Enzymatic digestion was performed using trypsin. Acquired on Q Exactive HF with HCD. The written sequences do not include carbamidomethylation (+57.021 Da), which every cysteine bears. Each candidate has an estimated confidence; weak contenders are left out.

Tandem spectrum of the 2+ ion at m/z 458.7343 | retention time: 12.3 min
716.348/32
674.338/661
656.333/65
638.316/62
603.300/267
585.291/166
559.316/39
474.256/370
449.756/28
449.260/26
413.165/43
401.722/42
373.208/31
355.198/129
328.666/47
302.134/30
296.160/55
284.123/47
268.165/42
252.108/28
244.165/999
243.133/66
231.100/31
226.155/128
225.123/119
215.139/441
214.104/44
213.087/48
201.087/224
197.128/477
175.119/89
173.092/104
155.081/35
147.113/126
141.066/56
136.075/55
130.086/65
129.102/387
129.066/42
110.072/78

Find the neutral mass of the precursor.
Subtract 1.00728 from the m/z and multiply the result by 2: 915.454 Da.

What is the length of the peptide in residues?
Residues: 8.

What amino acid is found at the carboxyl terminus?
Lysine, written K.

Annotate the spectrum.
147.113 y1 +K | 244.165 y2 +P | 373.208 y3 +E | 474.256 y4 +T | 603.300 y5 +E | 674.338 y6 +A | 243.133 b2 +EL | 129.102 y1-H2O | 130.086 y1-NH3 | 226.155 y2-H2O | 355.198 y3-H2O | 585.291 y5-H2O | 328.666 y6-H2O++ | 225.123 b2-H2O | 296.160 b3-H2O | 215.139 a2 | 173.092 internal-AE-CO | 201.087 internal-AE | 213.087 internal-ET-H2O | 231.100 internal-ET | 284.123 internal-AET-H2O | 302.134 internal-AET

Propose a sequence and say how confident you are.
ELAETEPK
Est. probability: 0.99

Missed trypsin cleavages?
No missed cleavages.

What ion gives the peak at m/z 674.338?
mz=674.338; ion=y6; description=the last 6 residues (AETEPK), charge 1+

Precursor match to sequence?
Using the theoretical m/z of 458.7347, one obtains an error of -1.0 ppm.

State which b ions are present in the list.
b2.